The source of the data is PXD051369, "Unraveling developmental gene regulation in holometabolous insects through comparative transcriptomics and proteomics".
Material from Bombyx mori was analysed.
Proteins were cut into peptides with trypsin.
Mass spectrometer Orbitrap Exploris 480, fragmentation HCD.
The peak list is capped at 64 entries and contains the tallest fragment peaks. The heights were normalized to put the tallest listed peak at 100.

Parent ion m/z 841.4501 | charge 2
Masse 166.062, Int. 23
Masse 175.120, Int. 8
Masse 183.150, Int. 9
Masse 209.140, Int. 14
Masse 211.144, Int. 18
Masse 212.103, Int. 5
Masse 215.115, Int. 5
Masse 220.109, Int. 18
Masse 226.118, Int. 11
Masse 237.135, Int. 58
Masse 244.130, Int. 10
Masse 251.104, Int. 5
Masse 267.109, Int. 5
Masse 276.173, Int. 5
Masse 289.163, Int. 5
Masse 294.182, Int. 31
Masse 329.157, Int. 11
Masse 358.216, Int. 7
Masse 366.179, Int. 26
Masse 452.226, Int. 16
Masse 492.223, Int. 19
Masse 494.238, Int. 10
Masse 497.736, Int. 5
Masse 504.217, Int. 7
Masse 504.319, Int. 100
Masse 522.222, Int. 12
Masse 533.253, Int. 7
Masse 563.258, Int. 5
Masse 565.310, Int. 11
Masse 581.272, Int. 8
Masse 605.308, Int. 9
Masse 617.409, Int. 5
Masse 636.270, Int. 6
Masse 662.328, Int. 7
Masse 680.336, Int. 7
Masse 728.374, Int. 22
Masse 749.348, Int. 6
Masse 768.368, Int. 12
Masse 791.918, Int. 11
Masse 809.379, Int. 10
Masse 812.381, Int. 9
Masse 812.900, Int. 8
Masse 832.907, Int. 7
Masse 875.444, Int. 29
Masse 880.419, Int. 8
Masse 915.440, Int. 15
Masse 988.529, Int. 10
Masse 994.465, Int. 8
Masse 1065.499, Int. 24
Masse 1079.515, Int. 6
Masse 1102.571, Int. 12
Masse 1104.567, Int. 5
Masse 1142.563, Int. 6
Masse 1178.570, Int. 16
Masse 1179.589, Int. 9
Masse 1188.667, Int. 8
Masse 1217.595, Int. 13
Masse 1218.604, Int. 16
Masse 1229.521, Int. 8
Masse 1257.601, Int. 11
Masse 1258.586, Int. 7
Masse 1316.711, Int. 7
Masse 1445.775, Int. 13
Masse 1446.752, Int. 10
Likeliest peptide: VHEQSVEANAIPLFK, 99%
Chemical formula: C76H120N20O23
Calculated monoisotopic mass: 1680.8835 Da
Intensity explained: 52%
Cleavages seen: 12 of 14
From protein: Uncharacterized protein (A0A8R1WF36)
Location: 37-51
Measured neutral mass: 1680.886 Da
Order not fixed by the main ion series: P12-L13, F14-K15
Labelled peaks:
183.150	int. IP-28
209.140	a2
211.144	int. IP
237.135	b2
267.109	int. HE
276.173	y2-18
294.182	y2
358.216	int. PLF
366.179	b3
494.238	b4
497.736	b9^2
504.319	y4
533.253	b10^2
563.258	b5-18
581.272	b5
617.409	y5
662.328	b6-18
680.336	b6
791.918	y14^2
809.379	b7
880.419	b8
994.465	b9
1065.499	b10
1178.570	b11
1188.667	y11
1316.711	y12
1445.775	y13